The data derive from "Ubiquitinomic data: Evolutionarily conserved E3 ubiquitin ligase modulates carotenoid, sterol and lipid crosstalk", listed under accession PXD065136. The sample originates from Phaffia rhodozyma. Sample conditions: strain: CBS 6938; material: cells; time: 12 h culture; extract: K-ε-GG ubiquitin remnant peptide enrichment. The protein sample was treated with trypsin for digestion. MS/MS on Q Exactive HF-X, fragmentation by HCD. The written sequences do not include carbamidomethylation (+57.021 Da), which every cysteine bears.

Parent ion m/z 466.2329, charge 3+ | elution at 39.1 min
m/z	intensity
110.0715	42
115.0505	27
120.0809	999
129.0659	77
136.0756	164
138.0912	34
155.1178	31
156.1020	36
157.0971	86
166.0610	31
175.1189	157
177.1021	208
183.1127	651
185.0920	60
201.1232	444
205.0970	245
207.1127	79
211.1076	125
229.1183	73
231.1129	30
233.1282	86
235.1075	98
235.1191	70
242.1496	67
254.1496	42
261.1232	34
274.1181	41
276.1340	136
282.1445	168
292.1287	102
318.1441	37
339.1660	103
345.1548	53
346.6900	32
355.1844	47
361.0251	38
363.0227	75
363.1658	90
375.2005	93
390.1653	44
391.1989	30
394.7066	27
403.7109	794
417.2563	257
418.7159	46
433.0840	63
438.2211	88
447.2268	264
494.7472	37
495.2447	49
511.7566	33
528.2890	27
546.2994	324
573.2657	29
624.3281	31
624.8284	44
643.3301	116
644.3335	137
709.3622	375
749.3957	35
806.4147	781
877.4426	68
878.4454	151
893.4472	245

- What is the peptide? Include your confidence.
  {"EVAGFSPYEK(+114.04)R": "secure, 99%"}

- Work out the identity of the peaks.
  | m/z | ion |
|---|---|
| 175.12 | y1 |
| 417.26 | y2 |
| 546.30 | y3 |
| 709.36 | y4 |
| 355.18 | y4++ |
| 806.41 | y5 |
| 403.71 | y5++ |
| 893.45 | y6 |
| 447.23 | y6++ |
| 229.12 | b2 |
| 528.29 | y3-H2O |
| 394.71 | y5-H2O++ |
| 438.22 | y6-H2O++ |
| 511.76 | y7-H2O++ |
| 211.11 | b2-H2O |
| 282.14 | b3-H2O |
| 339.17 | b4-H2O |
| 573.27 | b6-H2O |
| 201.12 | a2 |
| 129.07 | internal AG |
| 157.10 | internal SP-CO |
| 177.10 | internal GF-CO |
| 185.09 | internal SP |
| 205.10 | internal GF |
| 207.11 | internal FS-CO |
| 233.13 | internal PY-CO |
| 235.11 | internal FS |
| 261.12 | internal PY |
| 274.12 | internal GFS-H2O |
| 276.13 | internal AGF |
| 292.13 | internal GFS |
| 363.17 | internal AGFS |
| 375.20 | internal VAGF |
| 390.17 | internal PYE |
| 120.08 | immonium F |
| 136.08 | immonium Y |

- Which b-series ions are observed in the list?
  b2.

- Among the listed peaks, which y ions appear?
  y1, y2, y3, y4, y5 and y6.

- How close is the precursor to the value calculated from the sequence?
  Calculated m/z 466.2334 implies an error of -1.0 ppm.

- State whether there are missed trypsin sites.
  The peptide contains none.